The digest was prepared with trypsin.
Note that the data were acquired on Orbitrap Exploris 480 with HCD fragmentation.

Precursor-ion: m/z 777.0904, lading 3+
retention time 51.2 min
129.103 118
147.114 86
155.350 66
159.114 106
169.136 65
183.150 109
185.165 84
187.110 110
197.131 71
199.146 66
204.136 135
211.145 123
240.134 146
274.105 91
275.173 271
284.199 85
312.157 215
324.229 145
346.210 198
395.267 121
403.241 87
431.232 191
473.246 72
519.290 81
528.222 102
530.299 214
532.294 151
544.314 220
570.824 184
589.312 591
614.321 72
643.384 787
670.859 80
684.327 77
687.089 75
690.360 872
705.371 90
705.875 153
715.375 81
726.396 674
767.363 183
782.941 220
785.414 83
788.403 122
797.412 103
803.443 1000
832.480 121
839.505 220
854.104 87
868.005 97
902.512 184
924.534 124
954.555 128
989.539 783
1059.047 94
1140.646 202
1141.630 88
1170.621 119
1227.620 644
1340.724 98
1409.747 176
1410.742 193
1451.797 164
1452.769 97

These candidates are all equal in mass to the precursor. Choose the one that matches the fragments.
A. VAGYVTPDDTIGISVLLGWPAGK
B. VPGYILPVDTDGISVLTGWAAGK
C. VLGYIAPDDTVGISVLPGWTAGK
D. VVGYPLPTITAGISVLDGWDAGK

(B)
Counting the matched b and y ions gives 3 for A, 17 for B, 4 for C and 4 for D.

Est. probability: 0.99
Ions assigned: y8 at 803.443, y7 at 690.360, b6 at 643.384, y10 at 989.539, b12 at 1227.620, y6 at 589.312, y3 at 275.173, b8 at 839.505, internal-PGYIL at 544.314, internal-PVD at 312.157, b5 at 530.299, y4 at 346.210, b14-H2O+i at 1410.742, internal-PGYI at 431.232, y9 at 902.512, b14-H2O at 1409.747, y5 at 532.294, internal-ILP at 324.229, y2 at 204.136, internal-LP at 211.145, b11 at 1170.621, y1-H2O at 129.103, y2-NH3 at 187.110, internal-LP-CO at 183.150, b13 at 1340.724, internal-TDG at 274.105, y12-H2O at 1141.630, y1 at 147.114, b2 at 197.131, a2 at 169.136